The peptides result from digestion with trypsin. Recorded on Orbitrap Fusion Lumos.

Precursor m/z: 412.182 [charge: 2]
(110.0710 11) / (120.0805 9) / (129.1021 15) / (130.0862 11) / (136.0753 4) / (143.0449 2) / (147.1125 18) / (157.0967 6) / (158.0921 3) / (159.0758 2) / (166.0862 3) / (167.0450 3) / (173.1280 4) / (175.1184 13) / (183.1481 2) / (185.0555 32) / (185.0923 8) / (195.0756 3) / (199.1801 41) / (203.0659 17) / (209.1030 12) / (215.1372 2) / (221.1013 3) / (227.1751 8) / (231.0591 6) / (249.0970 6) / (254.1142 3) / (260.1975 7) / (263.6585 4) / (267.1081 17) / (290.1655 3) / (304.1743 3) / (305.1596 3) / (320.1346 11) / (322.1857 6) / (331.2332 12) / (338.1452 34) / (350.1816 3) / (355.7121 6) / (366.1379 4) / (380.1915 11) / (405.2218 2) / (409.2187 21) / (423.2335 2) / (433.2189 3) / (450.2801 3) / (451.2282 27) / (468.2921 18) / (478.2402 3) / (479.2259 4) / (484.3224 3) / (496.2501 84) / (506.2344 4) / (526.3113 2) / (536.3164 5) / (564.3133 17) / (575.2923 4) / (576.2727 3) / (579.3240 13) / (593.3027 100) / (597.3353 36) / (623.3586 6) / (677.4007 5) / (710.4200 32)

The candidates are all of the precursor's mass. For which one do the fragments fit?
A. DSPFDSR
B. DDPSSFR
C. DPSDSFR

The peptide is DDPSSFR (B). Per candidate, the matched b and y ions number 2 for A, 6 for B and 3 for C.

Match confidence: very high
Peak identities: 120.0805 (F immonium); 158.0921 (y(1)-NH3+); 175.1184 (y(1)+); 203.0659 (a(2)+); 231.0591 (b(2)+); 304.1743 (y(2)-H2O+); 305.1596 (y(2)-NH3+); 322.1857 (y(2)+); 409.2187 (y(3)+); 478.2402 (y(4)-H2O+); 479.2259 (y(4)-NH3+); 496.2501 (y(4)+); 575.2923 (y(5)-H2O+); 576.2727 (y(5)-NH3+); 593.3027 (y(5)+)